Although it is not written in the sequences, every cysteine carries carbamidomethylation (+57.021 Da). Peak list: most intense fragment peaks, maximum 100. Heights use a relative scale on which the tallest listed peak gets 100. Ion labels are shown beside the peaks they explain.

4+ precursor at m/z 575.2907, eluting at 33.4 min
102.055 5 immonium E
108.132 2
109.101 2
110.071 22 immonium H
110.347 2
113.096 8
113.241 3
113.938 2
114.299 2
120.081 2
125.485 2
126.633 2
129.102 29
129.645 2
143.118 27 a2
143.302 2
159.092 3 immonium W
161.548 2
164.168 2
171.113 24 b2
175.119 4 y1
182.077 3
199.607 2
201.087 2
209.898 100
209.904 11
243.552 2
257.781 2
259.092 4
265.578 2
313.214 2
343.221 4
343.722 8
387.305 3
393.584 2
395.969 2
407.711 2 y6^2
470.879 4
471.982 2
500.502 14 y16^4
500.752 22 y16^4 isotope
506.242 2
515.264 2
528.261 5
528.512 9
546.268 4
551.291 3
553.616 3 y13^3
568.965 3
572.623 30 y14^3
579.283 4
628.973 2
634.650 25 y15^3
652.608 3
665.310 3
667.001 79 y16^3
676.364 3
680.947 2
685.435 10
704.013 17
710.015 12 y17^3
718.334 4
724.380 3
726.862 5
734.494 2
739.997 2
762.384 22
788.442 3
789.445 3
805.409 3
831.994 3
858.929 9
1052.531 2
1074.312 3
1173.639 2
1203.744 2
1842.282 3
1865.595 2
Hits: {"AVEPWGPDLHRPEEREPQR": "high, 90%"}
PTMs: none | Error: +1.6 ppm | Share of listed intensity explained: 43% | Bonds covered: 7 of 18 | Protein match: Zinc finger protein 48 (ZNF48, Q96MX3) | Residues: 4-22 | Observed mass: 2297.134 Da

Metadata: Sample species: Homo sapiens. The sample: strain: U2OS; material: cells; extract: SUMO-modified peptides enriched; method: Q Exactive HF, fractionated; fraction: fraction 2. Digestion: trypsin. The spectra were recorded with HCD fragmentation.